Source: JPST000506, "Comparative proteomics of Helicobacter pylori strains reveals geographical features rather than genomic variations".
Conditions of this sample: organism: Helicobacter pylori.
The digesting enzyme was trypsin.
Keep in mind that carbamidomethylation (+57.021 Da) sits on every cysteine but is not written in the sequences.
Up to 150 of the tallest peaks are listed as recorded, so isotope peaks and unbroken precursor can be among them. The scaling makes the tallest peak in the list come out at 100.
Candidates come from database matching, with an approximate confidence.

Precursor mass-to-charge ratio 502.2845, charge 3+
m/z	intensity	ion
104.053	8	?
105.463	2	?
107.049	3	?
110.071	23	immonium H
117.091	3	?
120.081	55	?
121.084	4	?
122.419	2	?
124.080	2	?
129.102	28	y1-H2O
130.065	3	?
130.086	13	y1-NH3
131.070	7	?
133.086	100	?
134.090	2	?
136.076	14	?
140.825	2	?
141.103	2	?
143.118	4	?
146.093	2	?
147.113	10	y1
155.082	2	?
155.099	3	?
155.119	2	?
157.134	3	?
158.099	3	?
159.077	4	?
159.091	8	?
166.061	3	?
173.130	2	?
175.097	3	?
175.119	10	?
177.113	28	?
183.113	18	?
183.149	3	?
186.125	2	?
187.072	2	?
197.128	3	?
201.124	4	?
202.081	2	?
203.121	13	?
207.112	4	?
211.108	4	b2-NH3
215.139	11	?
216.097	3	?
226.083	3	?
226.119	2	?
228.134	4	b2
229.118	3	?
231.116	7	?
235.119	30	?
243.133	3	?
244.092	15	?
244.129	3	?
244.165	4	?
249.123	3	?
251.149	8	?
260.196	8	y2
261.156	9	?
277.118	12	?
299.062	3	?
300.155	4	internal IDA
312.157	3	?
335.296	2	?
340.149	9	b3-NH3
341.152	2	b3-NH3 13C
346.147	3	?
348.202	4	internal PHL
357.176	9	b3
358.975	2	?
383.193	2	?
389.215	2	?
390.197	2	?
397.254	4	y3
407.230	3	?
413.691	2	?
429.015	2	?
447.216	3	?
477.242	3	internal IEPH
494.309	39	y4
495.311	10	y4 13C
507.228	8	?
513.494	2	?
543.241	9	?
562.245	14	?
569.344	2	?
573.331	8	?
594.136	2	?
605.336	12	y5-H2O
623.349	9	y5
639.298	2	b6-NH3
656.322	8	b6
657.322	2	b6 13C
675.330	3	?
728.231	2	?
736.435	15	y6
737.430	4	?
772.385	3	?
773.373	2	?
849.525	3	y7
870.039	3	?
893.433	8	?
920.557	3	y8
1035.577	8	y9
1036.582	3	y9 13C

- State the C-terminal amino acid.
  K (lysine).

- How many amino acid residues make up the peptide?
  Residue count: 13.

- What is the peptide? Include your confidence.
  INEIDALIEPHLK - 99%

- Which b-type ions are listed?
  b2, b3 and b6.

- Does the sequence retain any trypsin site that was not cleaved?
  The peptide contains none.

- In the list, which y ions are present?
  y1, y2, y3, y4, y5, y6, y7, y8 and y9.

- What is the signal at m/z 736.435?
  Ion y6 is the peak at m/z 736.435: the last 6 residues (IEPHLK), charge 1+.